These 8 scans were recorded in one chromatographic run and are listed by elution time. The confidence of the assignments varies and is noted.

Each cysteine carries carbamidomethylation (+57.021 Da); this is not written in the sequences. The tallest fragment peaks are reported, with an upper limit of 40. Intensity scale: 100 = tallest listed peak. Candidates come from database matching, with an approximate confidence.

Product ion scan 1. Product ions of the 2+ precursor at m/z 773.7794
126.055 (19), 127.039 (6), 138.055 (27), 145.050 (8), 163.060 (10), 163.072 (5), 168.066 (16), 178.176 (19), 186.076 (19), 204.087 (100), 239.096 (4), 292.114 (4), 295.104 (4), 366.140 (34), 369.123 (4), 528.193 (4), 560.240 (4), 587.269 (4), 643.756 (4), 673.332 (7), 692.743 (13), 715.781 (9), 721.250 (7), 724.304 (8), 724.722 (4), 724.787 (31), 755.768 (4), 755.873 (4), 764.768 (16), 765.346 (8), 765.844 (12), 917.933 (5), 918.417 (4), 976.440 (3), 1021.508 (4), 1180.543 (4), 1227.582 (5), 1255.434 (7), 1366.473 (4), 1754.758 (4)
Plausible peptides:
1) EKAEEEGGS[+79.9663]EEEGS (prob. 0.80)
Interpreted peaks:
126.055 19 unassigned
127.039 6 unassigned
138.055 27 unassigned
145.050 8 unassigned
163.060 10 unassigned
163.072 5 y2
168.066 16 unassigned
178.176 19 unassigned
186.076 19 unassigned
204.087 100 unassigned
239.096 4 unassigned
292.114 4 y3
295.104 4 unassigned
366.140 34 unassigned
369.123 4 unassigned
528.193 4 unassigned
560.240 4 unassigned
587.269 4 b5
643.756 4 b12-H3PO4++
673.332 7 unassigned
692.743 13 b12++
715.781 9 unassigned
721.250 7 b13++
724.304 8 unassigned
724.722 4 unassigned
724.787 31 prec-H3PO4++
755.768 4 unassigned
755.873 4 unassigned
764.768 16 prec-H2O++
765.346 8 unassigned
765.844 12 unassigned
917.933 5 unassigned
918.417 4 unassigned
976.440 3 unassigned
1021.508 4 unassigned
1180.543 4 unassigned
1227.582 5 unassigned
1255.434 7 b11
1366.473 4 b12-H2O
1754.758 4 unassigned

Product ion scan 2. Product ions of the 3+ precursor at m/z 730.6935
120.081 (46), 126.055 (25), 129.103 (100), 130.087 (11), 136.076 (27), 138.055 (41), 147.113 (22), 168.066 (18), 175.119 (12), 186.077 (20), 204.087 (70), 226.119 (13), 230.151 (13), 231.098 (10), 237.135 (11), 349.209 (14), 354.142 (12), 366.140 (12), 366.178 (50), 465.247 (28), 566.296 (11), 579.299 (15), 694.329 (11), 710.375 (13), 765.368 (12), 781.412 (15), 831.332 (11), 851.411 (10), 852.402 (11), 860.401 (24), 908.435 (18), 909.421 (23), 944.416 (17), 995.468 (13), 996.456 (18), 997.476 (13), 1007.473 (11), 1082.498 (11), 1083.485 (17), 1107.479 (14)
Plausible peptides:
1) KLLEAHEEQN[+0.9840]SEAYTEAVK (prob. 0.30)
2) KLLEAHEEQ[+0.9840]NSEAYTEAVK (prob. 0.20)
These differ only in where the modification sits.
Interpreted peaks for the leading candidate:
120.081 46 unassigned
126.055 25 unassigned
129.103 100 y1-H2O
130.087 11 y1-NH3
136.076 27 imm(Y)
138.055 41 unassigned
147.113 22 y1
168.066 18 unassigned
175.119 12 unassigned
186.077 20 unassigned
204.087 70 unassigned
226.119 13 unassigned
230.151 13 unassigned
231.098 10 unassigned
237.135 11 unassigned
349.209 14 unassigned
354.142 12 unassigned
366.140 12 unassigned
366.178 50 unassigned
465.247 28 unassigned
566.296 11 unassigned
579.299 15 unassigned
694.329 11 unassigned
710.375 13 y6
765.368 12 unassigned
781.412 15 y7
831.332 11 unassigned
851.411 10 unassigned
852.402 11 unassigned
860.401 24 unassigned
908.435 18 unassigned
909.421 23 unassigned
944.416 17 unassigned
995.468 13 unassigned
996.456 18 unassigned
997.476 13 y9
1007.473 11 unassigned
1082.498 11 unassigned
1083.485 17 unassigned
1107.479 14 unassigned

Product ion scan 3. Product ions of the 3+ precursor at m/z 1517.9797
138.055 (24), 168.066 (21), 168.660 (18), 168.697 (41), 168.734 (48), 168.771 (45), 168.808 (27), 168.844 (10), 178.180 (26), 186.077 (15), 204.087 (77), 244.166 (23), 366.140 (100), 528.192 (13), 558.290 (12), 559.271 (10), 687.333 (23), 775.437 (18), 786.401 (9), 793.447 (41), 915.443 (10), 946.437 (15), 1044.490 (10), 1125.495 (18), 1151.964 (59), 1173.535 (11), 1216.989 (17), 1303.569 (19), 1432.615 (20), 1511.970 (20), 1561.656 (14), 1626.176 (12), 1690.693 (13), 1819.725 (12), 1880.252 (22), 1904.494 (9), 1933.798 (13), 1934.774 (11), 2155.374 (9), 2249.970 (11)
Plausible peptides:
1) EEKPPVLPPTEEEEEEEEEPEEEEEEEEEEEVQ[+0.9840]GEQPK (prob. 0.45)
2) EEKPPVLPPTEEEEEEEEEPEEEEEEEEEEEVQGEQ[+0.9840]PK (prob. 0.10)
These differ only in where the modification sits.
Interpreted peaks for the leading candidate:
138.055 24 unassigned
168.066 21 unassigned
168.660 18 unassigned
168.697 41 unassigned
168.734 48 unassigned
168.771 45 unassigned
168.808 27 unassigned
168.844 10 unassigned
178.180 26 unassigned
186.077 15 unassigned
204.087 77 unassigned
244.166 23 y2
366.140 100 unassigned
528.192 13 unassigned
558.290 12 y5
559.271 10 unassigned
687.333 23 y6
775.437 18 b7-H2O
786.401 9 y7
793.447 41 b7
915.443 10 y8
946.437 15 unassigned
1044.490 10 y9
1125.495 18 b19++
1151.964 59 y19++
1173.535 11 y10
1216.989 17 unassigned
1303.569 19 unassigned
1432.615 20 unassigned
1511.970 20 prec-H2O+++
1561.656 14 unassigned
1626.176 12 unassigned
1690.693 13 unassigned
1819.725 12 unassigned
1880.252 22 y31++
1904.494 9 unassigned
1933.798 13 unassigned
1934.774 11 unassigned
2155.374 9 unassigned
2249.970 11 b19

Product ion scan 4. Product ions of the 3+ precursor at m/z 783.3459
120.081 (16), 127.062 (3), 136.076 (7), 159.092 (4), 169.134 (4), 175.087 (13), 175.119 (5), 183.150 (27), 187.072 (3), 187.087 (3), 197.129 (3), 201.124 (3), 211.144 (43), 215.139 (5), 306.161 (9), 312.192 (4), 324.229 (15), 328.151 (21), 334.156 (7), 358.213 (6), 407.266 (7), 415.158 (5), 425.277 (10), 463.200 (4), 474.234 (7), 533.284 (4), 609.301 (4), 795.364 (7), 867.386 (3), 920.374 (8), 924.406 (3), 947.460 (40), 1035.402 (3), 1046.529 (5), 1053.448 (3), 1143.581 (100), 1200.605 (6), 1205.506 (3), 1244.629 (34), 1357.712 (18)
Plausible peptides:
1) FWEVISDEHGIDPTGSYHGDS (prob. 0.90)
Interpreted peaks:
120.081 16 imm(F)
127.062 3 unassigned
136.076 7 imm(Y)
159.092 4 imm(W)
169.134 4 unassigned
175.087 13 unassigned
175.119 5 unassigned
183.150 27 unassigned
187.072 3 unassigned
187.087 3 unassigned
197.129 3 unassigned
201.124 3 unassigned
211.144 43 unassigned
215.139 5 unassigned
306.161 9 a2
312.192 4 unassigned
324.229 15 unassigned
328.151 21 unassigned
334.156 7 b2
358.213 6 unassigned
407.266 7 unassigned
415.158 5 y4
425.277 10 unassigned
463.200 4 b3
474.234 7 unassigned
533.284 4 unassigned
609.301 4 unassigned
795.364 7 unassigned
867.386 3 unassigned
920.374 8 y9
924.406 3 unassigned
947.460 40 unassigned
1035.402 3 y10
1046.529 5 unassigned
1053.448 3 unassigned
1143.581 100 unassigned
1200.605 6 unassigned
1205.506 3 y12
1244.629 34 unassigned
1357.712 18 unassigned

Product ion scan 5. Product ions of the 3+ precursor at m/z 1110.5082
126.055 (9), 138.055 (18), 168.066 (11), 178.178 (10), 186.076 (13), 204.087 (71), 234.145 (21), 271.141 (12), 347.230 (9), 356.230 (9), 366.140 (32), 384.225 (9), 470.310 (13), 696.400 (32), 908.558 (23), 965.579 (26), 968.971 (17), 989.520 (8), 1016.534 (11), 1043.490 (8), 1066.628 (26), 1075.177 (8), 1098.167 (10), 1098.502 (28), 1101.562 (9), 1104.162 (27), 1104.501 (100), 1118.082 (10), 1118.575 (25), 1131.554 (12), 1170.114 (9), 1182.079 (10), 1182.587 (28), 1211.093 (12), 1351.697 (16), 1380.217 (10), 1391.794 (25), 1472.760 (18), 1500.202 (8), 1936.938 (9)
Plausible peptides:
1) EAESCDCLQGFQ[+0.9840]LTHSLGGGTGSGM[+15.9949]GTLLISK picked at isotope +1 (prob. 0.35)
2) EAESCDCLQ[+0.9840]GFQLTHSLGGGTGSGM[+15.9949]GTLLISK picked at isotope +1 (prob. 0.05)
3) EAESCDCLQ[+0.9840]GFQ[+0.9840]LTHSLGGGTGSGM[+15.9949]GTLLISK (prob. 0.05)
4) EAESCDCLQ[+0.9840]GFQ[+0.9840]LTHSLGGGTGSGM[+15.9949]GTLLLSK (prob. 0.05)
Interpreted peaks for the leading candidate:
126.055 9 unassigned
138.055 18 unassigned
168.066 11 unassigned
178.178 10 unassigned
186.076 13 unassigned
204.087 71 unassigned
234.145 21 y2
271.141 12 unassigned
347.230 9 y3
356.230 9 unassigned
366.140 32 unassigned
384.225 9 unassigned
470.310 13 unassigned
696.400 32 unassigned
908.558 23 unassigned
965.579 26 unassigned
968.971 17 unassigned
989.520 8 unassigned
1016.534 11 y21++
1043.490 8 y30+++
1066.628 26 unassigned
1075.177 8 unassigned
1098.167 10 unassigned
1098.502 28 unassigned
1101.562 9 unassigned
1104.162 27 prec-H2O+++
1104.501 100 prec-NH3+++
1118.082 10 unassigned
1118.575 25 y23++
1131.554 12 unassigned
1170.114 9 unassigned
1182.079 10 unassigned
1182.587 28 y24++
1211.093 12 unassigned
1351.697 16 y15
1380.217 10 unassigned
1391.794 25 unassigned
1472.760 18 unassigned
1500.202 8 y29++
1936.938 9 unassigned

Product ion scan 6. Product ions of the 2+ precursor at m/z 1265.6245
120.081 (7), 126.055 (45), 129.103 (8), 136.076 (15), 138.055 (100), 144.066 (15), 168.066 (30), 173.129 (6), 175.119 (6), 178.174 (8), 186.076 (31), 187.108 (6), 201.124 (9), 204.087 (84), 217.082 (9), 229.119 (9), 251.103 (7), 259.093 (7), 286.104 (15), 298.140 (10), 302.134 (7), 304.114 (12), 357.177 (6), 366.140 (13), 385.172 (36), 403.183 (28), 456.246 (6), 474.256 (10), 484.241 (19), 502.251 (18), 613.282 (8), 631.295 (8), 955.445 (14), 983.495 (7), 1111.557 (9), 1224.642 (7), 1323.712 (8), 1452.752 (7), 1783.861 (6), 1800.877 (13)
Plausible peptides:
1) VSDTVVEPYNATLSVHQLVENTD (prob. 0.85)
Interpreted peaks:
120.081 7 unassigned
126.055 45 unassigned
129.103 8 unassigned
136.076 15 imm(Y)
138.055 100 unassigned
144.066 15 unassigned
168.066 30 unassigned
173.129 6 unassigned
175.119 6 unassigned
178.174 8 unassigned
186.076 31 unassigned
187.108 6 b2
201.124 9 unassigned
204.087 84 unassigned
217.082 9 y2-H2O
229.119 9 unassigned
251.103 7 unassigned
259.093 7 unassigned
286.104 15 internal SDT-H2O
298.140 10 unassigned
302.134 7 b3
304.114 12 internal SDT
357.177 6 unassigned
366.140 13 unassigned
385.172 36 b4-H2O
403.183 28 b4
456.246 6 internal LVEN
474.256 10 a5
484.241 19 b5-H2O
502.251 18 b5
613.282 8 unassigned
631.295 8 unassigned
955.445 14 y8
983.495 7 unassigned
1111.557 9 unassigned
1224.642 7 unassigned
1323.712 8 unassigned
1452.752 7 unassigned
1783.861 6 y16-NH3
1800.877 13 y16

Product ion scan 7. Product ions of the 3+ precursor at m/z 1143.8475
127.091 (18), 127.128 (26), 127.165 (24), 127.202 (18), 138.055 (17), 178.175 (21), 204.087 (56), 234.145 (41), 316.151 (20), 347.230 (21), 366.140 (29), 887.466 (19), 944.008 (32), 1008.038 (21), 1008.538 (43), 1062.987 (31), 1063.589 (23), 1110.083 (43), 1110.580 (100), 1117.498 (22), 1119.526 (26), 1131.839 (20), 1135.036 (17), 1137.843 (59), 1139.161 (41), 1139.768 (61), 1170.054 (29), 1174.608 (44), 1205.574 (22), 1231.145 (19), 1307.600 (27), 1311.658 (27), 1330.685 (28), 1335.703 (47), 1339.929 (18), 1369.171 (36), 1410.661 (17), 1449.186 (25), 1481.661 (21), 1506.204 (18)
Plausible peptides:
1) ECEN[+0.9840]CDCLQ[+0.9840]GFQLTHSLGGGTGSGMGTLLISK (prob. 0.40)
2) ECENCDCLQ[+0.9840]GFQ[+0.9840]LTHSLGGGTGSGMGTLLISK (prob. 0.20)
3) ECEN[+0.9840]CDCLQGFQ[+0.9840]LTHSLGGGTGSGMGTLLISK (prob. 0.10)
These differ only in where the modification sits.
Interpreted peaks for the leading candidate:
127.091 18 unassigned
127.128 26 unassigned
127.165 24 unassigned
127.202 18 unassigned
138.055 17 unassigned
178.175 21 unassigned
204.087 56 unassigned
234.145 41 y2
316.151 20 unassigned
347.230 21 y3
366.140 29 unassigned
887.466 19 y19++
944.008 32 y20++
1008.038 21 y21++
1008.538 43 y21++ iso1
1062.987 31 unassigned
1063.589 23 y11
1110.083 43 y23++
1110.580 100 y23++ iso1
1117.498 22 unassigned
1119.526 26 unassigned
1131.839 20 unassigned
1135.036 17 unassigned
1137.843 59 prec-H2O+++
1139.161 41 unassigned
1139.768 61 unassigned
1170.054 29 unassigned
1174.608 44 y24++
1205.574 22 unassigned
1231.145 19 y25++
1307.600 27 unassigned
1311.658 27 unassigned
1330.685 28 unassigned
1335.703 47 y15
1339.929 18 unassigned
1369.171 36 unassigned
1410.661 17 unassigned
1449.186 25 unassigned
1481.661 21 unassigned
1506.204 18 y29++

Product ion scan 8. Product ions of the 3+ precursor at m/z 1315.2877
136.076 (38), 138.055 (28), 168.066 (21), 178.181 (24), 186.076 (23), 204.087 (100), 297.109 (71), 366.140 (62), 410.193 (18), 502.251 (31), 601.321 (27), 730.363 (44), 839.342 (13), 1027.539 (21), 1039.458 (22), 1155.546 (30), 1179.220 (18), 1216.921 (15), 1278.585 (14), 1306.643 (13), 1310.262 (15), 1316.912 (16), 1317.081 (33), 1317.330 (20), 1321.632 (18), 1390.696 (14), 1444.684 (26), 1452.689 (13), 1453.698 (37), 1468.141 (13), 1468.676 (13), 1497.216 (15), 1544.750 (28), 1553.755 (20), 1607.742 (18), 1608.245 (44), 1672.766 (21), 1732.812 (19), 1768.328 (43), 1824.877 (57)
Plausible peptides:
1) VSDTVVEPYNATLSVHQLVENTDETYSIDNEALYD (prob. 0.60)
Interpreted peaks:
136.076 38 imm(Y)
138.055 28 unassigned
168.066 21 unassigned
178.181 24 unassigned
186.076 23 unassigned
204.087 100 unassigned
297.109 71 y2
366.140 62 unassigned
410.193 18 y3
502.251 31 b5
601.321 27 b6
730.363 44 b7
839.342 13 y7
1027.539 21 unassigned
1039.458 22 y9
1155.546 30 unassigned
1179.220 18 unassigned
1216.921 15 unassigned
1278.585 14 unassigned
1306.643 13 unassigned
1310.262 15 unassigned
1316.912 16 unassigned
1317.081 33 unassigned
1317.330 20 unassigned
1321.632 18 unassigned
1390.696 14 unassigned
1444.684 26 b26-NH3++
1452.689 13 unassigned
1453.698 37 unassigned
1468.141 13 unassigned
1468.676 13 y26-H2O++
1497.216 15 unassigned
1544.750 28 b28-NH3++
1553.755 20 unassigned
1607.742 18 y28++
1608.245 44 y28++ iso1
1672.766 21 unassigned
1732.812 19 unassigned
1768.328 43 unassigned
1824.877 57 unassigned

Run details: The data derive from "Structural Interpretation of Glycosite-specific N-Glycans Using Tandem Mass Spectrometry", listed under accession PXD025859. Experimental condition: organism: Mus musculus; material: brain; treatment: sialidase. Proteins were subjected to digestion with trypsin. Precursors were fragmented using HCD; instrument: Orbitrap Fusion Lumos.